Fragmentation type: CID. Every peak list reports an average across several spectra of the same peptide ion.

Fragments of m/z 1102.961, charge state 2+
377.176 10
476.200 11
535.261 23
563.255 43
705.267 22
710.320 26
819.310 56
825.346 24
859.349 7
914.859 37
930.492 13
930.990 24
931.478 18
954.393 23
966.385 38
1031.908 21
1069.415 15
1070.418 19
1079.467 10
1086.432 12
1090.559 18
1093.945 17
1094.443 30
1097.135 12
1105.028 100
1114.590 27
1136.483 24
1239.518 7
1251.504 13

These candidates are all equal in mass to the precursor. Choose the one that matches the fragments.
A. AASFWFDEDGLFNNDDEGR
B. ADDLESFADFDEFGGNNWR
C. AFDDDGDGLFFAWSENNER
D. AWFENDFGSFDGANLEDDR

Final answer: A, AASFWFDEDGLFNNDDEGR.

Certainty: 99%
Identified fragments: 377.176: b4, 476.200: y4, 535.261: a5, 563.255: b5, 705.267: y6, 710.320: b6, 819.310: y7, 825.346: b7, 914.859: y15++, 954.393: b8, 966.385: y8, 1031.908: y17++, 1069.415: b9, 1070.418: b9 isotope, 1079.467: y9, 1093.945: precursor-H2O++, 1094.443: precursor-NH3++, 1136.483: y10, 1239.518: b11, 1251.504: y11